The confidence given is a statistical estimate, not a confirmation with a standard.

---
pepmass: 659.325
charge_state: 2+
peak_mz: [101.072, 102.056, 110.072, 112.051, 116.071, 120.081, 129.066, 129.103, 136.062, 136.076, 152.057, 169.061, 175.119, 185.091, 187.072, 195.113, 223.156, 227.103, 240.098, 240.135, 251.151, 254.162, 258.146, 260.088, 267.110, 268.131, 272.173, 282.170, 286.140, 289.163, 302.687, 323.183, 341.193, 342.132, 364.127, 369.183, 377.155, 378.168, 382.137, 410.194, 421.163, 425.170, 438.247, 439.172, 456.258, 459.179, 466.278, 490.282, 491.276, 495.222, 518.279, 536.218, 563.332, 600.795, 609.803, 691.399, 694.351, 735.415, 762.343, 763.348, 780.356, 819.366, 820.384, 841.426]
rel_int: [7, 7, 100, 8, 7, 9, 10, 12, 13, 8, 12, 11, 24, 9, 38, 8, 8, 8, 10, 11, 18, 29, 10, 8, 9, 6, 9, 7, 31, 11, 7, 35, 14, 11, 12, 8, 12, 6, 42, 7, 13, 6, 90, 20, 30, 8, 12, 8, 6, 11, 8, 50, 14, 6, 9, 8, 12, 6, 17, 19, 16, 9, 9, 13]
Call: VNVANPRT[Phospho]PGGR
P(correct): 90%
Intensity explained: 6%; Bond coverage: 3 of 11; From protein: Arrestin domain-containing protein (NCU05721, Q7SB91); Species: Neurospora crassa; Observed mass: 1316.635 Da; Stretches of unproven order: V1-N5, P6-P9
Fragment annotation: 175.119 [y1] | 289.163 [y3] | 369.183 [y4-NH3] | 600.795 [y11-H2O²⁺] | 820.384 [y7]

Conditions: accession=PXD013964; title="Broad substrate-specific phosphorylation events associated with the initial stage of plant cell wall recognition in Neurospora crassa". Taxonomy: Neurospora crassa. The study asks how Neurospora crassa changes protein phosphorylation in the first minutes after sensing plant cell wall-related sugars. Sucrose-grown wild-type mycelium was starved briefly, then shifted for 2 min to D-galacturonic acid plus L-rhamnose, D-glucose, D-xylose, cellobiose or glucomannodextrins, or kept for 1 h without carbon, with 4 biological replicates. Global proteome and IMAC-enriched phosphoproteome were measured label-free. Enzyme used for proteolysis: trypsin. Instrument = Q Exactive.